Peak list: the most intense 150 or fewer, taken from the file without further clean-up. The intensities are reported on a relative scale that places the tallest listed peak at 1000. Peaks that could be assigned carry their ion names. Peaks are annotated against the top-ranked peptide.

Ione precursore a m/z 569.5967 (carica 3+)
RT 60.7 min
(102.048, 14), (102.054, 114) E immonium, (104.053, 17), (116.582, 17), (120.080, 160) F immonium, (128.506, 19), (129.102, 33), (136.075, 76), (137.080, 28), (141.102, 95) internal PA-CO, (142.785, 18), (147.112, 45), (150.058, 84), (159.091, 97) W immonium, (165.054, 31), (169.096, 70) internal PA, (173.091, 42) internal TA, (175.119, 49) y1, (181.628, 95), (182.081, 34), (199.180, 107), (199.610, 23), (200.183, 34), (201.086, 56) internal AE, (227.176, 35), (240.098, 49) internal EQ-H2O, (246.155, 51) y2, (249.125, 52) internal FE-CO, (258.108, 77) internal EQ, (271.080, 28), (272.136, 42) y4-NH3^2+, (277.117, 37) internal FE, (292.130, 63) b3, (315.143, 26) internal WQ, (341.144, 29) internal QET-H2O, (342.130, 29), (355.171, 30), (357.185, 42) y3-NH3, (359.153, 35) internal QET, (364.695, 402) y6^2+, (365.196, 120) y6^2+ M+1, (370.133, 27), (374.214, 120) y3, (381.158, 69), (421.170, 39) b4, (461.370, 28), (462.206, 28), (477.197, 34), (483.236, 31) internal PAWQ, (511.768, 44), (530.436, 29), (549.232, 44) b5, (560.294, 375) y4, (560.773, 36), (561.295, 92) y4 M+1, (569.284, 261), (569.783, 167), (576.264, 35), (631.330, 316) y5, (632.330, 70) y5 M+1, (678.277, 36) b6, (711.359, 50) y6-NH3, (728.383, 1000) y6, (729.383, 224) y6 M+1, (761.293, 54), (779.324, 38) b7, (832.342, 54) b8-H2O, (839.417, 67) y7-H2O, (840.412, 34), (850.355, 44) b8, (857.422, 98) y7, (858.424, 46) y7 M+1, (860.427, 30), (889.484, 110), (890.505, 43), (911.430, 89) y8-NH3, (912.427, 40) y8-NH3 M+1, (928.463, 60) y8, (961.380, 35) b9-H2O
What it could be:
  SGFEQETAEPAWQAR (prob. 99%)
Modified residues: none; Formula: C74H107N21O26; Theoretical neutral mass: 1705.7696 Da; Share of listed intensity explained: 72%; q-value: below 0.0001; Neutral mass: 1705.768 Da; Residues the ladder does not order: S1-F3

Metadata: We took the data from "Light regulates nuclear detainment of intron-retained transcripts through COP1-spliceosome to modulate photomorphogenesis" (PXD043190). Species of origin: Arabidopsis thaliana. Proteolytic enzyme: trypsin. Recorded with HCD fragmentation (instrument: Orbitrap Fusion).